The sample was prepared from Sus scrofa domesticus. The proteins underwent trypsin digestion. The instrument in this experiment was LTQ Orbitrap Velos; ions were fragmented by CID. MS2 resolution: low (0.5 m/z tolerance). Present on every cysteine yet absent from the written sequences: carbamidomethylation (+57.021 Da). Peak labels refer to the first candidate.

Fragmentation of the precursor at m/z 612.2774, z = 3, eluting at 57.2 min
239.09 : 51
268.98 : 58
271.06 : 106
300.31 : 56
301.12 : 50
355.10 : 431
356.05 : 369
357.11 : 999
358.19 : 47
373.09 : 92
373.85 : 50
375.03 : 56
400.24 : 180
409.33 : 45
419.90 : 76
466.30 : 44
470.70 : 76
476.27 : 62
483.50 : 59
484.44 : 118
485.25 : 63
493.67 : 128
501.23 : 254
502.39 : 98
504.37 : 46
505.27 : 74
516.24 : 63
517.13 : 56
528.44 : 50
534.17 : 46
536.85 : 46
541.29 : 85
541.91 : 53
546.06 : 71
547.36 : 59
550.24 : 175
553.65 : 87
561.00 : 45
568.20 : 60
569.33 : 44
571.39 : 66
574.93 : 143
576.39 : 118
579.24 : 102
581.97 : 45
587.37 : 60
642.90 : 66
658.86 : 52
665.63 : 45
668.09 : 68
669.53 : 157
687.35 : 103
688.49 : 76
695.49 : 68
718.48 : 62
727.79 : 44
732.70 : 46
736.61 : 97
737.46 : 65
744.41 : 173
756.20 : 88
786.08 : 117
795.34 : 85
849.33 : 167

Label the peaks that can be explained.
| m/z | ion |
|---|---|
| 400.24 | y3 |
| 501.23 | y4 |
| 687.35 | y5 |
| 744.41 | y6 |
| 493.67 | y8^2+ |
| 550.24 | y9^2+ |
| 795.34 | y14^2+ |
| 534.17 | b5 |
| 849.33 | b8 |
| 574.93 | b11^2+ |
| 541.29 | y9-18^2+ |
| 786.08 | y14-18^2+ |
| 502.39 | y4 isotope |

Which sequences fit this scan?
MDASEAMINQGWTPQR
Confidence: near certain

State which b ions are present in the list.
b5, b8 and b11.

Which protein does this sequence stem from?
Angiotensin-converting enzyme (ACE, F1RRW5), residues 907 to 922 (shared; other genes: 7).